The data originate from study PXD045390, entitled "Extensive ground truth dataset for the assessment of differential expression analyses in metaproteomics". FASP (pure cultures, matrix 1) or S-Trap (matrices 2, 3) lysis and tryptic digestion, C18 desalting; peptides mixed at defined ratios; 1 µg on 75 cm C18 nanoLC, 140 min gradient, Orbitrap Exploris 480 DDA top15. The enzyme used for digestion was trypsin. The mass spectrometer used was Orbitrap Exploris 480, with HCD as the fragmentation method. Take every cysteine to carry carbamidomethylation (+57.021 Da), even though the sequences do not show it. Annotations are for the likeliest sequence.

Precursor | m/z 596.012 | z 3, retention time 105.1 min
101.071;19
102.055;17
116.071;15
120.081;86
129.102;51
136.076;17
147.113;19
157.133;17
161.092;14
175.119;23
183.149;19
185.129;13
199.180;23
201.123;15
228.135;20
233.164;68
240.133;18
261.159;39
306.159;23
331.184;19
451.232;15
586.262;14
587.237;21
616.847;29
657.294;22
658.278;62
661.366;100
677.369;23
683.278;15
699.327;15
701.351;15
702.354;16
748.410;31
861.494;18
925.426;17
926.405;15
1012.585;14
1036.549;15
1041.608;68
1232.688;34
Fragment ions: imm. Q = 101.071 | imm. E = 102.055 | imm. F = 120.081 | y1 = 175.119 | a2 = 233.164 | b2 = 261.159 | y5²⁺ = 331.184 | y3 = 451.232 | y5 = 661.366 | b9 = 1012.585 | y9 = 1041.608
Call: LFVEQKPAVLPLFER
Probability: 90%
Mods: none
Elemental formula: C86H136N20O21
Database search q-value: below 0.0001
Measured neutral mass: 1785.014 Da
Residues whose order the peaks leave open: L1-F2, V3-K6, P7-V9, P11-L12, F13-E14